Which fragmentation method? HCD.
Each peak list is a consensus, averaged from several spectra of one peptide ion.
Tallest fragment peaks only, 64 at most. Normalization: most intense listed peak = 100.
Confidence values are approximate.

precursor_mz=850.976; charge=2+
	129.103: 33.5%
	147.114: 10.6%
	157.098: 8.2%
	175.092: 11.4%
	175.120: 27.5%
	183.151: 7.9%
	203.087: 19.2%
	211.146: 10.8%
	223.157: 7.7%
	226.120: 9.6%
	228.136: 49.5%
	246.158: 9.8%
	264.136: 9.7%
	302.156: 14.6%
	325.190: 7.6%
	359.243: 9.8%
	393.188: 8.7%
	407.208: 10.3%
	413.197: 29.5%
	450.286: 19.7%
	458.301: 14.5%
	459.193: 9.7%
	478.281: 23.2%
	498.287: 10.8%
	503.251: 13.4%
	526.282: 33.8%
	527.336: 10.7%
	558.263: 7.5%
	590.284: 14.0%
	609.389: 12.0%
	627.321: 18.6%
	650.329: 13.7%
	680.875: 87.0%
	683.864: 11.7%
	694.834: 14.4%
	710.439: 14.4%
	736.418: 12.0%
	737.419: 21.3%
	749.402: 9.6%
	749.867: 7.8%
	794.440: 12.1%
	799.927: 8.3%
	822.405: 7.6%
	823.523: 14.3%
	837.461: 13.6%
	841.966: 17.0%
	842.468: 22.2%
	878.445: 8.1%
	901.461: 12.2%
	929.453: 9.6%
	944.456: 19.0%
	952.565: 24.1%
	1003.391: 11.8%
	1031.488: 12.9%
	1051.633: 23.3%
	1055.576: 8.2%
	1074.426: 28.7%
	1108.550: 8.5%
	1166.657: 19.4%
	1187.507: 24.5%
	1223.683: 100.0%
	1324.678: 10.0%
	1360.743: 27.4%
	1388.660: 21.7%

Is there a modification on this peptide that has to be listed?
Nope.

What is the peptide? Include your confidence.
1. LNIHGDVELTHLAIR	near certain, 99%

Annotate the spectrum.
175.120 -> y(1) | 228.136 -> b(2) | 359.243 -> y(3) | 450.286 -> a(4) | 478.281 -> b(4) | 609.389 -> y(5) | 650.329 -> b(6) | 680.875 -> y(12)^2+ | 710.439 -> y(6) | 737.419 -> y(13)^2+ | 749.402 -> b(7) | 794.440 -> y(14)^2+ | 823.523 -> y(7) | 842.468 -> precursor-NH3^2+ | 878.445 -> b(8) | 952.565 -> y(8) | 1051.633 -> y(9) | 1166.657 -> y(10) | 1223.683 -> y(11) | 1360.743 -> y(12)

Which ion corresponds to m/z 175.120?
m/z 175.120 is identified as y(1), representing the last residue (R), charge 1+.

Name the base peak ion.
Peak m/z 1223.683 -> y(11): the last 11 residues (GDVELTHLAIR), charge 1+.